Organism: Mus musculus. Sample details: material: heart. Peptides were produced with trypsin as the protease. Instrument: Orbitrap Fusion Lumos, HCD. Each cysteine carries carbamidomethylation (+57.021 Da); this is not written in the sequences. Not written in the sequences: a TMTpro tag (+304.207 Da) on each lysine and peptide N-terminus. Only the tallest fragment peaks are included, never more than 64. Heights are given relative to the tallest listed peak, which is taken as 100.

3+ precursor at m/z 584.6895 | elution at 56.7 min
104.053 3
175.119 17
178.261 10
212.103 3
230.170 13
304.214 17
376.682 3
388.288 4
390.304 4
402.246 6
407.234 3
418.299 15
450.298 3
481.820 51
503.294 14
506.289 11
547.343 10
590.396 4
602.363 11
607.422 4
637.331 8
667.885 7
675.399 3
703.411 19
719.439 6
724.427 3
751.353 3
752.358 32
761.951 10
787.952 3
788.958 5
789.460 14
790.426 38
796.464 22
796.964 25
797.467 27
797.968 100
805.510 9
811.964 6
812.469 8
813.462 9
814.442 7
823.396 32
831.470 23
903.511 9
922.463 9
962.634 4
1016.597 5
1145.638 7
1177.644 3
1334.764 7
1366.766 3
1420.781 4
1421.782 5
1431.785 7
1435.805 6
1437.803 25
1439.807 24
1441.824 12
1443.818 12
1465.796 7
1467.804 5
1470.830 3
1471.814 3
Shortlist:
1. IEQDLLEKR (near certain)
Calculated mass: 1751.0438 Da
Precursor mass error: +1.6 ppm
Explained intensity: 27%
Cleavages seen: 8 of 8
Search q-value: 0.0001
Observed mass: 1751.047 Da
Ions assigned:
175.119 → y1
304.214 → y2++
390.304 → a1
418.299 → b1
481.820 → y5++
547.343 → b2
590.396 → y2-NH3
607.422 → y2
667.885 → y8++
675.399 → b3
719.439 → y3-NH3
790.426 → b4
903.511 → b5
962.634 → y5
1016.597 → b6
1145.638 → b7
1334.764 → y8
Probable second peptide in the scan: SGGMDAVQTVTGGLR (3+, m/z 584.98): y4 402.246, y5 503.294, b3 506.289, y6 602.363, b4 637.331, y7 703.411, b5 752.358, b6 823.396, y8 831.470, b7 922.463